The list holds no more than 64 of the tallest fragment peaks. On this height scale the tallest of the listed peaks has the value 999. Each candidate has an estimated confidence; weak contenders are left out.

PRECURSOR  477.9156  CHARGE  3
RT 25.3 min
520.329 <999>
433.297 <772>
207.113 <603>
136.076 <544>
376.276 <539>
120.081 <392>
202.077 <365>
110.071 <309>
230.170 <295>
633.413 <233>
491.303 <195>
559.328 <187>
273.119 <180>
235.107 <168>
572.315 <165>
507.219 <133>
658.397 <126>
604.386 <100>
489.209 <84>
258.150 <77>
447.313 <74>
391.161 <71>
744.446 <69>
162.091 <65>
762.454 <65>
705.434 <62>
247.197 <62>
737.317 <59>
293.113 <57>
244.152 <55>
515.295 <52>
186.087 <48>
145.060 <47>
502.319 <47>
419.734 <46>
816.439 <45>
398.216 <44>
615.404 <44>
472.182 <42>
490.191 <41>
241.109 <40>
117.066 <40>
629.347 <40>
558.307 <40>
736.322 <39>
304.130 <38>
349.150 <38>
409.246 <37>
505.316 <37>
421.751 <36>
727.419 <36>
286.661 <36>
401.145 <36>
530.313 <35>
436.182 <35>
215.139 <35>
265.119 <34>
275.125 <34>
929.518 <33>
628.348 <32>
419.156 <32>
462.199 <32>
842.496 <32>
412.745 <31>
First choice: SFSNAYELSGK(+229.16) (99%)
PTMs: a TMT 6/10/11-plex tag on K11 | Monoisotopic mass: 1430.7244 Da | Explained intensity: 66% | Cleavages seen: 8 of 10 | Observed mass: 1430.725 Da | Order not fixed by the main ion series: S1-F2, S3-N4
Ions assigned:
520.329 <999> = y3
433.297 <772> = y2
207.113 <603> = a2
136.076 <544> = Y immonium
376.276 <539> = y1
120.081 <392> = F immonium
202.077 <365> = none
110.071 <309> = none
230.170 <295> = tag ion
633.413 <233> = y4
491.303 <195> = none
559.328 <187> = none
273.119 <180> = internal SNA
235.107 <168> = b2
572.315 <165> = none
507.219 <133> = b5
658.397 <126> = none
604.386 <100> = none
489.209 <84> = b5-18
258.150 <77> = none
447.313 <74> = none
391.161 <71> = none
744.446 <69> = y5-18
162.091 <65> = none
762.454 <65> = y5
705.434 <62> = none
247.197 <62> = none
737.317 <59> = none
293.113 <57> = internal YE
244.152 <55> = none
515.295 <52> = none
186.087 <48> = internal NA
145.060 <47> = internal SG
502.319 <47> = y3-18
419.734 <46> = none
816.439 <45> = none
398.216 <44> = none
615.404 <44> = y4-18
472.182 <42> = none
490.191 <41> = b5-17
241.109 <40> = none
117.066 <40> = internal SG-28
629.347 <40> = none
558.307 <40> = none
736.322 <39> = none
304.130 <38> = b3-18
349.150 <38> = internal FSN
409.246 <37> = none
505.316 <37> = none
421.751 <36> = none
727.419 <36> = none
286.661 <36> = none
401.145 <36> = none
530.313 <35> = none
436.182 <35> = b4
215.139 <35> = none
265.119 <34> = internal YE-28
275.125 <34> = none
929.518 <33> = none
628.348 <32> = none
419.156 <32> = b4-17
462.199 <32> = none
842.496 <32> = none
412.745 <31> = none

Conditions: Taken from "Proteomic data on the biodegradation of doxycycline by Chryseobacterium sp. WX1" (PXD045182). The origin of the sample is Chryseobacterium sp. P567. Recorded for this sample: strain: WX1; material: cells; time: 24 h; medium: doxycycline degradation medium. Digestion: trypsin. Peptides were fragmented with HCD and the spectra were recorded on Orbitrap Exploris 480.